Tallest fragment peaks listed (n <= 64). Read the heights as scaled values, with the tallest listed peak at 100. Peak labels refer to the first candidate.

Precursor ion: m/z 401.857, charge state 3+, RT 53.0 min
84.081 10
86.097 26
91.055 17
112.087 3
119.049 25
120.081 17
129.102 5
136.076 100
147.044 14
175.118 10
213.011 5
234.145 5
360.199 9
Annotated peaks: 175.12: y1 +R, 360.20: y4 +AGG, 86.10: imm(L/I), 112.09: imm(R-NH3), 120.08: imm(F)
Candidate: M[+15.9949]SFPHLDAGGR [0.60]
Precursor neutral mass: 1202.549 Da

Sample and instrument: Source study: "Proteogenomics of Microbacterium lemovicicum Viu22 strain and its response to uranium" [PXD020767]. The material is from Microbacterium sp. LEw-1055. Sample conditions: strain: Viu22. Peptides were generated by digestion with trypsin. Mass spectrometer used: Q Exactive HF.